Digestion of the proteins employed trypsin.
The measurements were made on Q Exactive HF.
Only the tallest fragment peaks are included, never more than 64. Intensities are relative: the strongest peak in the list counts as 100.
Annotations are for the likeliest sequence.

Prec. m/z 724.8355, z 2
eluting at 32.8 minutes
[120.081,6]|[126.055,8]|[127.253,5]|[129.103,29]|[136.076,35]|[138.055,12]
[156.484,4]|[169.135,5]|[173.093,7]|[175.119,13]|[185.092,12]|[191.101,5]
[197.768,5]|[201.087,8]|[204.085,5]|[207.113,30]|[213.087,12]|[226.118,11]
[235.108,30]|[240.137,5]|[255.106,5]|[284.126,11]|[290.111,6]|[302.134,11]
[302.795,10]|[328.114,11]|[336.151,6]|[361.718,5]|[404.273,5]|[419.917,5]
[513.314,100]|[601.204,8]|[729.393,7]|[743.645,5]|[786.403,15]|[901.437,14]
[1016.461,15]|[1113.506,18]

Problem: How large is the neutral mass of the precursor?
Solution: 1447.656 Da, obtained as 2 × (m/z − 1.00728).

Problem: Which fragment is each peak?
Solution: y1 +R = 175.119, y4 +PQL = 513.314, y6 +TD = 729.393, y7 +G = 786.403, y8 +D = 901.437, y9 +D = 1016.461, y10 +P = 1113.506, b2 +YA = 235.108, b3 +T = 336.151, a2 = 207.113, int AT = 173.093, int PD-CO = 185.092, int PD = 213.087, int PQ = 226.118, int PDD = 328.114, imm. Y = 136.076

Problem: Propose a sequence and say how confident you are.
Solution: YATPDDGTDPQLR [near certain]